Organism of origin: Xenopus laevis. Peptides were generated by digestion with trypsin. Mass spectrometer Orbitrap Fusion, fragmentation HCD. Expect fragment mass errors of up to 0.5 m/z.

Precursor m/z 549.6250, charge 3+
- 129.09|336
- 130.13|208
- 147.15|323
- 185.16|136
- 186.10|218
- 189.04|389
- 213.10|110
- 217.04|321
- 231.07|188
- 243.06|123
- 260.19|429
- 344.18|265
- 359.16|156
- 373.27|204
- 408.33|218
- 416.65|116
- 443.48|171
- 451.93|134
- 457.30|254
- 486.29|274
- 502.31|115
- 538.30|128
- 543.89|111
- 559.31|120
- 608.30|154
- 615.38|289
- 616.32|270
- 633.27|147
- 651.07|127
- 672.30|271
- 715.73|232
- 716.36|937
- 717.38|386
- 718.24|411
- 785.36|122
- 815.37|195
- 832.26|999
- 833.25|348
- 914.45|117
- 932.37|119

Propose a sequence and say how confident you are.
SEERSENVTEIILK
Probability correct: 99%

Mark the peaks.
* 147.15 = y1
* 260.19 = y2
* 373.27 = y3
* 486.29 = y4
* 615.38 = y5
* 716.36 = y6
* 408.33 = y7^2
* 715.73 = y12^2
* 217.04 = b2
* 502.31 = b4
* 718.24 = b6
* 832.26 = b7
* 416.65 = b7^2
* 129.09 = y1-H2O
* 457.30 = b8-H2O^2
* 189.04 = a2
* 815.37 = y7 or b7-NH3
* 543.89 = parent-H2O^3
* 717.38 = y6 isotope
* 833.25 = b7 isotope

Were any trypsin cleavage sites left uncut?
1 in total, after R4.

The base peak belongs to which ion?
Assignment for m/z 832.26: b7, i.e. the first 7 residues (SEERSEN), charge 1+.

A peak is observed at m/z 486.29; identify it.
The ion at m/z 486.29 is y4, corresponding to the last 4 residues (IILK), charge 1+.